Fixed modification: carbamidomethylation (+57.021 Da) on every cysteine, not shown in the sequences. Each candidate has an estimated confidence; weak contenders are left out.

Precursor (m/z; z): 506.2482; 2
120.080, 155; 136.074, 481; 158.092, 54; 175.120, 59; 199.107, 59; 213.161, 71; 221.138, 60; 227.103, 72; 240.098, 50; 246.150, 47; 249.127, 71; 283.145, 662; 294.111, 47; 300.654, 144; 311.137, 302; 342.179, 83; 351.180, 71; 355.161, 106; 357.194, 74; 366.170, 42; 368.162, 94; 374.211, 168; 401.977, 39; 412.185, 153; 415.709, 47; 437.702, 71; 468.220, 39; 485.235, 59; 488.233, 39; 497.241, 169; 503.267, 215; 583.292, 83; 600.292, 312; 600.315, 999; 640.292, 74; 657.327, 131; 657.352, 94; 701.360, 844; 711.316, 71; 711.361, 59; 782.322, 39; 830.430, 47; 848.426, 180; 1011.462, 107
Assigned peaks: 120.080 -> Imm-F | 136.074 -> Imm-Y | 158.092 -> y1-NH3 | 175.120 -> y1 | 199.107 -> internal TP | 227.103 -> internal PE | 283.145 -> a2 | 300.654 -> y5++ | 311.137 -> b2 | 342.179 -> y6-H2O++ | 351.180 -> y6++ | 355.161 -> internal PEQ | 357.194 -> y3-NH3 | 374.211 -> y3 | 412.185 -> b3 | 415.709 -> y7-H2O++ | 497.241 -> prec-H2O++ | 503.267 -> y4 | 583.292 -> y5-NH3 | 600.315 -> y5 | 701.360 -> y6 | 830.430 -> y7-H2O | 848.426 -> y7
Candidates: {"YFTPEQAR": "near certain"}
Mods: none
Elemental formula: C46H66N12O14
Calculated monoisotopic mass: 1010.4821 Da
Explained intensity: 76%
Backbone bonds with an ion: 6 of 7
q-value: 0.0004
Order not fixed by the main ion series: Q6-A7

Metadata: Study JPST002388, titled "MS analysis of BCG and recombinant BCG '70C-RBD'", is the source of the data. Recorded for this sample: organism: Mycobacterium bovis BCG; medium: Sauton medium; extract: SDS-PAGE gel band, in-gel trypsin digest. Protein digestion was performed with trypsin. Instrument for these spectra: TripleTOF 5600.